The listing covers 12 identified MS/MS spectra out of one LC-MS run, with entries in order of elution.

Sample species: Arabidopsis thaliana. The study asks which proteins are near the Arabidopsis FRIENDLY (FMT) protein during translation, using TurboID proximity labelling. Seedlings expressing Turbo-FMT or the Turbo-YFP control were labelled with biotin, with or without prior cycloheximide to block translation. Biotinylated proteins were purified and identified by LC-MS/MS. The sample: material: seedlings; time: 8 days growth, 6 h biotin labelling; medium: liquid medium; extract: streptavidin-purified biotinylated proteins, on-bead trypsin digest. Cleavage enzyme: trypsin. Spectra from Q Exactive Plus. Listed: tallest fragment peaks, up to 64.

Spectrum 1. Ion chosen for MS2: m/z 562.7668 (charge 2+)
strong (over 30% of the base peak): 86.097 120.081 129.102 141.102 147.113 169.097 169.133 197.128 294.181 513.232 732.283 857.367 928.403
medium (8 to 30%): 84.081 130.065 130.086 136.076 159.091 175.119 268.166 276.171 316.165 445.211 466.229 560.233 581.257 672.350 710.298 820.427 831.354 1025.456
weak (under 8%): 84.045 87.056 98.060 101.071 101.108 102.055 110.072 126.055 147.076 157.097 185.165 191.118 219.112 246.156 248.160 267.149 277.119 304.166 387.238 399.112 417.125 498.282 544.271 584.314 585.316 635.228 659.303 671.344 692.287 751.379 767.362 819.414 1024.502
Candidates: {"VPAFEDGDFK": "99%"}
Precursor neutral mass: 1123.519 Da
Peaks accounted for:
  84.045 imm E-H2O
  84.081 imm K-NH3
  101.108 imm K
  102.055 imm E
  120.081 imm F
  129.102 y1-H2O
  130.086 y1-NH3
  141.102 internal PA-CO
  147.113 y1
  169.097 internal PA
  169.133 a2
  191.118 internal AF-CO
  197.128 b2
  219.112 internal AF
  268.166 b3
  276.171 y2-H2O
  277.119 internal FE
  294.181 y2
  316.165 internal PAF
  417.125 internal EDGD
  445.211 internal PAFE
  466.229 y4
  513.232 y9²⁺
  544.271 b5
  560.233 internal PAFED
  581.257 y5
  659.303 b6
  692.287 y6-H2O
  710.298 y6
  831.354 b8
  857.367 y7
  928.403 y8
  1025.456 y9

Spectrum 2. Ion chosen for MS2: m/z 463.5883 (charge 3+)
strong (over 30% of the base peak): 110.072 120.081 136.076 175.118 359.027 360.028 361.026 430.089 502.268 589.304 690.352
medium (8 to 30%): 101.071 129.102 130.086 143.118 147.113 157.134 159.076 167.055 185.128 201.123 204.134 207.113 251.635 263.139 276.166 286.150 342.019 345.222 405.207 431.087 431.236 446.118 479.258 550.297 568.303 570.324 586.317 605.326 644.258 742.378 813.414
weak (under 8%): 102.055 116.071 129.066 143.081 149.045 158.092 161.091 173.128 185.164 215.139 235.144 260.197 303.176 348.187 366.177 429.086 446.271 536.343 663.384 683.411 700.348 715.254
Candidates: {"QSVLSAITSAQQR": "99%"}
Precursor neutral mass: 1387.743 Da
Peaks accounted for:
  101.071 a1
  158.092 y1-NH3
  175.118 y1
  286.150 y2-NH3
  303.176 y2
  431.236 y3
  502.268 y4
  568.303 b6-H2O
  586.317 b6
  589.304 y5
  690.352 y6

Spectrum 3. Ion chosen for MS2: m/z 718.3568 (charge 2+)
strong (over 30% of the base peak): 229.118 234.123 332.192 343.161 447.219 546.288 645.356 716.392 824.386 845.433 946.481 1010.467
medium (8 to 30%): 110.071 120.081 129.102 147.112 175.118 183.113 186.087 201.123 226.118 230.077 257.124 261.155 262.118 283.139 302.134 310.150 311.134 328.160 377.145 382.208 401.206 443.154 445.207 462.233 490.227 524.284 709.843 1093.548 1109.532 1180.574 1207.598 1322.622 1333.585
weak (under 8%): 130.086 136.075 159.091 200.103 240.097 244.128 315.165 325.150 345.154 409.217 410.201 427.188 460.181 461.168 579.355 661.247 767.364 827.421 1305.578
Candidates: {"IDNFTEAVVDANK": "99%"}
Precursor neutral mass: 1434.699 Da
Peaks accounted for:
  120.081 imm F
  129.102 y1-H2O
  130.086 y1-NH3
  147.112 y1
  186.087 internal AN
  201.123 a2
  229.118 b2
  230.077 internal DN
  234.123 internal NF-CO
  244.128 y2-NH3
  261.155 y2
  262.118 internal NF
  302.134 internal TEA
  315.165 a3
  325.150 b3-H2O
  332.192 y3
  343.161 b3
  377.145 internal DNF
  447.219 y4
  462.233 a4
  490.227 b4
  546.288 y5
  645.356 y6
  709.843 parent-NH3²⁺
  716.392 y7
  827.421 y8-H2O
  845.433 y8
  946.481 y9
  1093.548 y10
  1207.598 y11
  1322.622 y12

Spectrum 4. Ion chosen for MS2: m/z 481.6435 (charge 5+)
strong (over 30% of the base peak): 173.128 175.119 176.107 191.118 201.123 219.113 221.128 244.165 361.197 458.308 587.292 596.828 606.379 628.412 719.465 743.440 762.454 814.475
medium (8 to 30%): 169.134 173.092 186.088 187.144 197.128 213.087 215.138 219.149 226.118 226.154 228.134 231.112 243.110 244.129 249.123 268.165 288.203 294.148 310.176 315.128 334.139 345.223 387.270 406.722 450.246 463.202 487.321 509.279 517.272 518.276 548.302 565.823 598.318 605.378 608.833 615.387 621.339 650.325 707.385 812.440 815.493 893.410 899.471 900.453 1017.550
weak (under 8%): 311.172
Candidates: {"FTAATLEHGM(ox)HPPVSPKPEWR": "90%"}
Precursor neutral mass: 2403.181 Da
Peaks accounted for:
  175.119 y1
  221.128 a2
  226.118 internal TAA-H2O
  231.112 b2-H2O
  244.129 internal TAA
  249.123 b2
  294.148 y4²⁺
  361.197 y2
  406.722 y6²⁺
  450.246 y7²⁺
  548.302 y9²⁺
  587.292 y4
  596.828 y10²⁺
  812.440 y6
  899.471 y7

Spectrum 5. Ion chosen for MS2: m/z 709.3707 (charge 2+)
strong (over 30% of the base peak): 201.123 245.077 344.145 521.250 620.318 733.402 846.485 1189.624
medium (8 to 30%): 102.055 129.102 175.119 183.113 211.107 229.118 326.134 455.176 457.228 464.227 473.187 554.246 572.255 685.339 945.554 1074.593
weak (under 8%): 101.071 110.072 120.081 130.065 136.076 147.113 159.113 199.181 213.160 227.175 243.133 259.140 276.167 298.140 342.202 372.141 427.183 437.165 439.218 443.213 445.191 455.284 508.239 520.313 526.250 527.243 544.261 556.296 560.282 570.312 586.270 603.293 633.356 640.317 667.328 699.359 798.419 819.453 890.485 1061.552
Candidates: {"EVDEVLLVGGMTR": "99%"}
Precursor neutral mass: 1416.727 Da
Peaks accounted for:
  102.055 a1
  175.119 y1
  199.181 internal LL-CO
  201.123 a2
  211.107 b2-H2O
  213.160 internal VL
  227.175 internal LL
  229.118 b2
  245.077 internal DE
  259.140 y2-NH3
  276.167 y2
  326.134 b3-H2O
  342.202 internal EVL
  344.145 b3
  443.213 internal VDEV
  445.191 a4
  455.176 b4-H2O
  455.284 internal EVLL
  457.228 internal DEVL
  464.227 y4
  473.187 b4
  521.250 y5
  544.261 a5
  554.246 b5-H2O
  572.255 b5
  603.293 y6-NH3
  620.318 y6
  667.328 b6-H2O
  685.339 b6
  733.402 y7
  798.419 b7
  846.485 y8
  945.554 y9
  1074.593 y10
  1189.624 y11

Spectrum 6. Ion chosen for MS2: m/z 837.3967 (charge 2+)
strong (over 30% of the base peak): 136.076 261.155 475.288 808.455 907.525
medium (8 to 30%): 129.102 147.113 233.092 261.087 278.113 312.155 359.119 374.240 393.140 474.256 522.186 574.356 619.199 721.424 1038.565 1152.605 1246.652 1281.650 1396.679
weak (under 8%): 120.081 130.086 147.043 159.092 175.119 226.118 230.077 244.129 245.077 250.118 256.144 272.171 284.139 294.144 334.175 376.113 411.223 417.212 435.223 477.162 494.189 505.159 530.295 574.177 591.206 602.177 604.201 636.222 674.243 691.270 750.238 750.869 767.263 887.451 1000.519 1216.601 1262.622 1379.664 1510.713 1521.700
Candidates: {"YNDENMVSFVTLNK": "99%"}
Precursor neutral mass: 1672.779 Da
Peaks accounted for:
  120.081 imm F
  129.102 y1-H2O
  130.086 y1-NH3
  136.076 imm Y
  147.113 y1
  230.077 internal ND
  244.129 y2-NH3
  245.077 internal DE
  250.118 a2
  261.087 b2-NH3
  261.155 y2
  278.113 b2
  334.175 internal VSF
  359.119 internal NDE
  374.240 y3
  376.113 b3-NH3
  393.140 b3
  435.223 internal SFVT
  475.288 y4
  494.189 a4
  505.159 b4-NH3
  522.186 b4
  574.356 y5
  619.199 b5-NH3
  636.222 b5
  721.424 y6
  750.238 b6-NH3
  767.263 b6
  808.455 y7
  907.525 y8
  1038.565 y9
  1152.605 y10
  1281.650 y11
  1396.679 y12
  1510.713 y13

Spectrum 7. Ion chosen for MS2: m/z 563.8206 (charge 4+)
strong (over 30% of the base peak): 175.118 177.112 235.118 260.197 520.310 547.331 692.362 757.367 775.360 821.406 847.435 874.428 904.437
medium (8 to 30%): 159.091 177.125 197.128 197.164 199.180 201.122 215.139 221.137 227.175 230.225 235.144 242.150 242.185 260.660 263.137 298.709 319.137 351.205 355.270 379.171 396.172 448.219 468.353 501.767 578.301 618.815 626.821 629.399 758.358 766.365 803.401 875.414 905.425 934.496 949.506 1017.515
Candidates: {"KLILQTAGHKDLLEGDPYLK": "90%"}
Precursor neutral mass: 2251.253 Da
Peaks accounted for:
  242.185 b2
  260.197 y2
  260.660 y4²⁺
  298.709 b5²⁺
  355.270 b3
  468.353 b4
  520.310 y4
  692.362 y6
  803.401 y7-H2O
  821.406 y7
  934.496 y8
  949.506 y17²⁺

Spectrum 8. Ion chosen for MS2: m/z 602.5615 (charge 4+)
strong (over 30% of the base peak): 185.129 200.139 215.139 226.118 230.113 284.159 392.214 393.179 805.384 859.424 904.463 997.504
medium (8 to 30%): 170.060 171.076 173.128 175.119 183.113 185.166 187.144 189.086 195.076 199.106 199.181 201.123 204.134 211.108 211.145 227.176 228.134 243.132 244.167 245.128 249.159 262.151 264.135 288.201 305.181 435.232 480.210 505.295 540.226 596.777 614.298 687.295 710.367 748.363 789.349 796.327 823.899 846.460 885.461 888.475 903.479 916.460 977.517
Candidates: {"AITQYIAHEFSDKGNNLLSTGK": "90%"}
Precursor neutral mass: 2406.217 Da
Peaks accounted for:
  185.129 b2
  204.134 y2
  305.181 y3
  392.214 y4
  393.179 internal TQY
  505.295 y5
  823.899 y15²⁺
  846.460 y8
  859.424 y16²⁺
  903.479 y9
  997.504 y18²⁺

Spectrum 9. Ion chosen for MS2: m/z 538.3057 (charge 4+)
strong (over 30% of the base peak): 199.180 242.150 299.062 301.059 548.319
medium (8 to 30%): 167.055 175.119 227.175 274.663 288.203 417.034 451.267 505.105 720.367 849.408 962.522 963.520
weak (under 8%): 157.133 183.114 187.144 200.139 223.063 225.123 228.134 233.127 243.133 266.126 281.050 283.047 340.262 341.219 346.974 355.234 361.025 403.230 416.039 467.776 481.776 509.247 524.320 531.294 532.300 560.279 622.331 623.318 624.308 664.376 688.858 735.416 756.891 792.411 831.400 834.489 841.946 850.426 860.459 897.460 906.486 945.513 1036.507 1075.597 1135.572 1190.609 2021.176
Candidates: {"LLLQVAGHKDILEGDPYLR": "99%"}
Precursor neutral mass: 2149.194 Da
Peaks accounted for:
  175.119 y1
  199.180 a2
  200.139 internal QV-CO
  225.123 internal LE-H2O
  227.175 b2
  228.134 internal QV
  242.150 internal LQ
  243.133 internal LE
  266.126 internal AGH
  274.663 y4²⁺
  288.203 y2
  340.262 b3
  341.219 internal LQV
  355.234 internal LLQ
  451.267 y3
  531.294 y4-NH3
  548.319 y4
  720.367 y6
  756.891 y13²⁺
  792.411 y14²⁺
  831.400 y7-H2O
  841.946 y15²⁺
  849.408 y7
  897.460 y16-NH3²⁺
  962.522 y17²⁺
  1075.597 parent²⁺
  1190.609 y10

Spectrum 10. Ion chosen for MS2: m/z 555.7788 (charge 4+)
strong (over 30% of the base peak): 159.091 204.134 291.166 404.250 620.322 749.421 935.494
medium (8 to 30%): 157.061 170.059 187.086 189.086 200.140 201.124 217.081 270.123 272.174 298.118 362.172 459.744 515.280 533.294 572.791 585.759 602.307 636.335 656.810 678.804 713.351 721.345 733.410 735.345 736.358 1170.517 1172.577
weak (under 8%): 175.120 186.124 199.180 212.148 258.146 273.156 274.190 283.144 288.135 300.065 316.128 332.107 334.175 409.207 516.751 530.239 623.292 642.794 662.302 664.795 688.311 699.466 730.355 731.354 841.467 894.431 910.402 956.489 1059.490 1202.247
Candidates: {"EWSEDKRQEWLLSELSGK": "90%"}
Precursor neutral mass: 2219.086 Da
Peaks accounted for:
  159.091 imm W
  186.124 y2-H2O
  189.086 internal SE-CO
  201.124 internal LS
  204.134 y2
  217.081 internal SE
  258.146 y5-H2O²⁺
  273.156 y3-H2O
  288.135 a2
  291.166 y3
  298.118 b2-H2O
  316.128 b2
  332.107 internal SED
  404.250 y4
  515.280 y5-H2O
  530.239 b8²⁺
  533.294 y5
  572.791 y10-NH3²⁺
  585.759 b9-H2O²⁺
  602.307 y6-H2O
  620.322 y6
  636.335 y11-H2O²⁺
  678.804 b10-H2O²⁺
  733.410 y7
  735.345 b11-H2O²⁺
  1059.490 b8
  1170.517 b9-H2O

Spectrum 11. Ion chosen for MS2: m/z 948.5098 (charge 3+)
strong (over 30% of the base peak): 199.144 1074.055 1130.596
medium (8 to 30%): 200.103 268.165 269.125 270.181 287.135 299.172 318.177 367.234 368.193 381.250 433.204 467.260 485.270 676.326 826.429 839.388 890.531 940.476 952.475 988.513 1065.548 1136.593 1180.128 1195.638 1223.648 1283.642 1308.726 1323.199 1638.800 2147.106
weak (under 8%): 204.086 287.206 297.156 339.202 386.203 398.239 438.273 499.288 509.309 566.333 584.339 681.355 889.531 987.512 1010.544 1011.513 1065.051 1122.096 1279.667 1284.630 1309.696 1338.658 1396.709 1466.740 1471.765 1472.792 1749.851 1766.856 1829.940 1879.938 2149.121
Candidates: {"VVAQSVLPGILQGDKSDALLYGSVDNGK": "99%"}
Precursor neutral mass: 2842.508 Da
Peaks accounted for:
  199.144 b2
  200.103 internal AQ
  268.165 internal LPG
  269.125 internal AQS-H2O
  270.181 b3
  287.135 internal AQS
  299.172 internal VAQ
  318.177 y3
  367.234 internal VLPG
  381.250 internal LPGI
  386.203 internal VAQS
  398.239 b4
  433.204 y4
  467.260 b5-H2O
  485.270 b5
  509.309 internal PGILQ
  566.333 b6-H2O
  584.339 b6
  676.326 y7
  839.388 y8
  940.476 y18²⁺
  952.475 y9
  988.513 y19-NH3²⁺
  1065.051 y21-H2O²⁺
  1065.548 y10
  1074.055 y21²⁺
  1130.596 y22²⁺
  1136.593 y11
  1180.128 y23²⁺
  1223.648 y24²⁺
  1323.199 y26²⁺
  1338.658 y13
  1466.740 y14
  1638.800 y16
  1766.856 y17
  1879.938 y18
  2147.106 y21

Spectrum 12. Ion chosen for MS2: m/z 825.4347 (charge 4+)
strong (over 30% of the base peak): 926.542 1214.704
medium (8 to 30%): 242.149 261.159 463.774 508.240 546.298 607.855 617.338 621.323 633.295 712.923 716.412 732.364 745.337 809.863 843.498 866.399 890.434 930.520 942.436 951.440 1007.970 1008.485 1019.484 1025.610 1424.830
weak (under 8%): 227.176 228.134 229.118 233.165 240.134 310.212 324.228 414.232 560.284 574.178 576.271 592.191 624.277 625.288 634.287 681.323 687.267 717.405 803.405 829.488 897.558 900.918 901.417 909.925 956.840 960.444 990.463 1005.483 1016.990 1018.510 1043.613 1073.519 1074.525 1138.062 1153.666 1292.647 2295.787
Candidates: {"GGMVHPHTSVEDLEELSTLLQVPLVAGTVNR": "90%"}
Precursor neutral mass: 3297.710 Da
Peaks accounted for:
  227.176 internal LL
  228.134 internal QV
  229.118 internal VE
  242.149 internal LQ
  310.212 internal VPL
  463.774 y9²⁺
  546.298 y5
  617.338 y6
  624.277 b12²⁺
  716.412 y7
  745.337 b14²⁺
  809.863 b15²⁺
  829.488 y8
  866.399 b16²⁺
  900.918 b17-H2O²⁺
  901.417 b17-H2O²⁺ iso1
  909.925 b17²⁺
  926.542 y9
  951.440 b18-H2O²⁺
  960.444 b18²⁺
  1007.970 b19-H2O²⁺
  1016.990 b19²⁺
  1025.610 y10
  1073.519 b20²⁺
  1153.666 y11